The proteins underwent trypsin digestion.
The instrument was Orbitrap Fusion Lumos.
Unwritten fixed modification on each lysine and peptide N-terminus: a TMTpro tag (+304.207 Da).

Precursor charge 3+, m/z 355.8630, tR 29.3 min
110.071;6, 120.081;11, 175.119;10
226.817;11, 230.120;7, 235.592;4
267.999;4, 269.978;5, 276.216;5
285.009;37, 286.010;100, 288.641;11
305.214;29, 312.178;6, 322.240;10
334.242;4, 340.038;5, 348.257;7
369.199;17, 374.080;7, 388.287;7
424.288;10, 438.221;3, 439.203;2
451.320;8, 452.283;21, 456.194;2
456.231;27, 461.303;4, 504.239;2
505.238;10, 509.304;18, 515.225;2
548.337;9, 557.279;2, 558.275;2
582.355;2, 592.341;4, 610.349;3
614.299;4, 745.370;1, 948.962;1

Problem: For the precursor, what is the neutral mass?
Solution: 1064.567 Da; that is (m/z − 1.00728) times 3.

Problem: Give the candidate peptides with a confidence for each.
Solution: FGTSGHR (firm, 99%)

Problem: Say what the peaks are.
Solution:
ion	m/z
whole tag	305.214
y4	456.231
b1	452.283
b2	509.304
y3	369.199
F immonium	120.081
a1	424.288
y1	175.119
H immonium	110.071
y2	312.178
b3-H2O	592.341
y6	614.299
b3	610.349
y4-H2O	438.221
a3	582.355
y4-NH3	439.203
y5	557.279

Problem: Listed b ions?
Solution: b1, b2 and b3.

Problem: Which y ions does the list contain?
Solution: y1, y2, y3, y4, y5 and y6.

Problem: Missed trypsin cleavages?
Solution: Missed sites: 0.

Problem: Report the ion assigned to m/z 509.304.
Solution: The identity of the m/z 509.304 peak is b2: the first 2 residues (FG), charge 1+.